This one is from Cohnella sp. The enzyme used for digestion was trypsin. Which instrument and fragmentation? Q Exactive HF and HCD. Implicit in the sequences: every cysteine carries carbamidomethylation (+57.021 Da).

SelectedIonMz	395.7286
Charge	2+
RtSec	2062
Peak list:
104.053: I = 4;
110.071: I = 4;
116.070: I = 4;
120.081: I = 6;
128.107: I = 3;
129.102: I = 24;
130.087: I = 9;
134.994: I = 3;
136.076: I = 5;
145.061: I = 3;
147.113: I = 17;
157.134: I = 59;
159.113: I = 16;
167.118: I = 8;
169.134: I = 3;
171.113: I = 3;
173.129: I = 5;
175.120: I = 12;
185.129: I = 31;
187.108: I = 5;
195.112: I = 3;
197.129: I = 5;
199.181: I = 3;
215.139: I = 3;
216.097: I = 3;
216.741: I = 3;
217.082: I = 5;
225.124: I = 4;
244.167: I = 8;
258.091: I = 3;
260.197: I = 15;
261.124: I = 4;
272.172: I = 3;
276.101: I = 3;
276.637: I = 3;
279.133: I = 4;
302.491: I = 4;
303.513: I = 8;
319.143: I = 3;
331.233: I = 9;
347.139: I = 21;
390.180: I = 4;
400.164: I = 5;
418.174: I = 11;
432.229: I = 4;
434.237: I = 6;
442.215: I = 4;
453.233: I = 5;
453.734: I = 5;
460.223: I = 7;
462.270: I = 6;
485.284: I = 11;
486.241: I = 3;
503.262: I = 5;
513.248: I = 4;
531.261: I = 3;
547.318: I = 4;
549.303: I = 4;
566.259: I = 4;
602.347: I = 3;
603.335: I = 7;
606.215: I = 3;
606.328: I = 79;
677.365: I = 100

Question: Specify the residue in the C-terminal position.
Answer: Lysine (K)

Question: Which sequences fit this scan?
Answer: IAGSMALK 0.99

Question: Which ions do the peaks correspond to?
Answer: [(104.053, "M immonium"), (129.102, "y1-18"), (130.087, "y1-17"), (145.061, "GS internal"), (147.113, "y1"), (157.134, "a2"), (167.118, "b2-18"), (185.129, "b2"), (216.097, "AGS internal"), (258.091, "GSM-18 internal"), (260.197, "y2"), (276.101, "GSM internal"), (331.233, "y3"), (347.139, "AGSM internal"), (432.229, "a5"), (442.215, "b5-18"), (460.223, "b5"), (462.270, "y4"), (503.262, "a6"), (513.248, "b6-18"), (531.261, "b6"), (549.303, "y5"), (606.328, "y6"), (677.365, "y7")]